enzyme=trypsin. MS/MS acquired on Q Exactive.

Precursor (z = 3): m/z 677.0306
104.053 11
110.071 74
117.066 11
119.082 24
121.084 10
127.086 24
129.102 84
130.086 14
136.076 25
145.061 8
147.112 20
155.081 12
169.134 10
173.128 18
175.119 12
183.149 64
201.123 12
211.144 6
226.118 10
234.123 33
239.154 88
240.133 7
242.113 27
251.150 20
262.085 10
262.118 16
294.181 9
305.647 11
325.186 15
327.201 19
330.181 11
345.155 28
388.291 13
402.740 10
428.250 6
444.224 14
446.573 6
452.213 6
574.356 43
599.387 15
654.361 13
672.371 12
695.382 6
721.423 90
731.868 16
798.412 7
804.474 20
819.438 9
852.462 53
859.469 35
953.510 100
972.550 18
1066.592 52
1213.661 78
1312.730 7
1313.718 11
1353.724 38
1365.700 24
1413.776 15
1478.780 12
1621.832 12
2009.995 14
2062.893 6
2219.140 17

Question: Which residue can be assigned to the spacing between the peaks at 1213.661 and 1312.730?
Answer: With a residue mass of 99.068, valine (V) matches the gap of 99.069.

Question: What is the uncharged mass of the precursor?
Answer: A neutral mass of 2028.070 Da follows from (m/z − 1.00728) × 3.

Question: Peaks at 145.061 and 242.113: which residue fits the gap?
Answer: Between the peaks lies a gap of 97.052, matching proline (P), for which the residue mass is 97.053.

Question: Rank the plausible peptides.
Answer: SGPINFTVFLTMFGEKLK (very high, 99%)

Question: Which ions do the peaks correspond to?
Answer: 104.053: immonium M, 117.066: a2, 129.102: y1-18, 130.086: y1-17, 145.061: b2, 147.112: y1, 242.113: b3, 325.186: internal-PIN, 388.291: y3, 428.250: internal-GEKL, 452.213: b5-17, 574.356: y5, 672.371: internal-PINFTV, 721.423: y6, 798.412: b8-18, 852.462: y7, 953.510: y8, 1066.592: y9, 1213.661: y10, 1312.730: y11, 1413.776: y12

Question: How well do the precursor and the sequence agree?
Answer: The calculated m/z comes out at 677.0324, for an error of -2.7 ppm.

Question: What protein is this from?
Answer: Myosin regulatory light chain 11 (Myl11, P97457), residues 75 to 92; number of other genes with the same peptide: 1.

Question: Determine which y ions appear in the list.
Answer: y1, y3, y5, y6, y7, y8, y9, y10, y11 and y12.